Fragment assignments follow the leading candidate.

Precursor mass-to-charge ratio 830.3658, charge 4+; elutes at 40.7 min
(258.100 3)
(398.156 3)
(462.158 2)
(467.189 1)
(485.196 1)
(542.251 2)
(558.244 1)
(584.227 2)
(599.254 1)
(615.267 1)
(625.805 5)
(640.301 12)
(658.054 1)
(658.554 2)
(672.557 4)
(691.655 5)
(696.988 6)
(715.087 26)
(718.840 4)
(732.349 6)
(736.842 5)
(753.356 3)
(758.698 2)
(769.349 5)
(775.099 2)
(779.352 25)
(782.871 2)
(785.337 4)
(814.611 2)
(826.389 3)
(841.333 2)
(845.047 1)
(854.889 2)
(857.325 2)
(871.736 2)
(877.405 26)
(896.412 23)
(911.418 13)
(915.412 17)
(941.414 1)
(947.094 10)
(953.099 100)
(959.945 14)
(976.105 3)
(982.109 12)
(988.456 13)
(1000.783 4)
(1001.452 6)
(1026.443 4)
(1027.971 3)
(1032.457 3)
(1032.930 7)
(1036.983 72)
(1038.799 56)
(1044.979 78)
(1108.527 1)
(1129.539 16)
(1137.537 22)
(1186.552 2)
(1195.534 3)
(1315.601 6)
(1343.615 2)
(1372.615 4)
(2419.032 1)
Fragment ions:
y13++	625.805
y15++ +GE	718.840
y16++ +Q	782.871
y17++ +S	826.389
y18++ +G	854.889
y19++ +P[Oxidation]	911.418
y20++ +P	959.945
y20+++	640.301
y21++ +G	988.456
y22++ +P[Oxidation]	1044.979
y22+++	696.988
y24++ +GK	1137.537
y24+++	758.698
y27+++ +GSD	845.047
y28++ +P	1315.601
y28+++	877.405
y29+++ +G	896.412
y30++ +G	1372.615
y30+++	915.412
y31+++ +P[Oxidation]	953.099
y32+++ +S	982.109
y34+++ +P[Oxidation]G	1038.799
y34++++	779.352
b5	462.158
int P[Oxidation]GSP[Oxidation]GG	485.196
int PGSDGK	542.251
Suggested sequence: GM[Oxidation]P[Oxidation]GSP[Oxidation]GGPGSDGKP[Oxidation]GPP[Oxidation]GSQGESGRP[Oxidation]GPP[Oxidation]GPSGPR [30%]
Measured neutral mass: 3317.434 Da

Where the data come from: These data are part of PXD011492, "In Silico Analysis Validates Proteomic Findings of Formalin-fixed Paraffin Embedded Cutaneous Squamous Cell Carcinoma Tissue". Species sampled: Homo sapiens. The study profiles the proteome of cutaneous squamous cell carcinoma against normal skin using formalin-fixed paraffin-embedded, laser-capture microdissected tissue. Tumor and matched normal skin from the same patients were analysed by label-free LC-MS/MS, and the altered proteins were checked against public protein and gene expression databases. The sample: material: skin tissue, formalin-fixed paraffin-embedded, laser-capture microdissected; clinical group: cutaneous squamous cell carcinoma tumor. The protease here was trypsin. The instrument used was LTQ Orbitrap.